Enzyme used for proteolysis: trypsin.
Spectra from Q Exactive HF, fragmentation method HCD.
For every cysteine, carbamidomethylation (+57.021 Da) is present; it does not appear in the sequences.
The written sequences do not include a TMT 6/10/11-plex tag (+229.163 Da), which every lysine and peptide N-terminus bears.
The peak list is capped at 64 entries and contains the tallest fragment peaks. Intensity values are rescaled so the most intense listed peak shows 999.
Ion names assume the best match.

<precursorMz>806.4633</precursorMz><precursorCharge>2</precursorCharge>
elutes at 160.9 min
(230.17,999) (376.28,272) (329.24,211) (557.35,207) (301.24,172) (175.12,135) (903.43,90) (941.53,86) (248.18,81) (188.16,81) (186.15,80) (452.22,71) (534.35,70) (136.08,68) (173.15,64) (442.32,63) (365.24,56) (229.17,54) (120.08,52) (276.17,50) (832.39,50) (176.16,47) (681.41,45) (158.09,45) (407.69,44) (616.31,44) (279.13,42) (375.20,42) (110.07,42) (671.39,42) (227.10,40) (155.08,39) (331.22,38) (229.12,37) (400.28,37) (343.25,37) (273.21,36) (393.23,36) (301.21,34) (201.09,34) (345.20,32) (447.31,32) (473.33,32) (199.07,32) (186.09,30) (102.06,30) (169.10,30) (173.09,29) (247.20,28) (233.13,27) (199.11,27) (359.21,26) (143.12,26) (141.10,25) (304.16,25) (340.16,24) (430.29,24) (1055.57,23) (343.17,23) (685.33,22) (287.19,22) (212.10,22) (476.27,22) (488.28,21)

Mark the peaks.
376.28,y1 +K
534.35,y3 +GT
681.41,y4 +F
941.53,y6 +PY
1055.57,y7 +N
329.24,b1 +V
442.32,b2 +L
557.35,b3 +D
671.39,b4 +N
301.24,a1
120.08,Imm-F
136.08,Imm-Y
230.17,whole tag

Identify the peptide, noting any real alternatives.
VLDNPYFGTK 0.99

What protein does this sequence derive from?
Uncharacterized protein (EMIHUDRAFT_451838, R1BV59), residues 723 to 732 (shared; other genes: 1).

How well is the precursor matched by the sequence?
Calculated m/z: 806.4610; error: +2.9 ppm.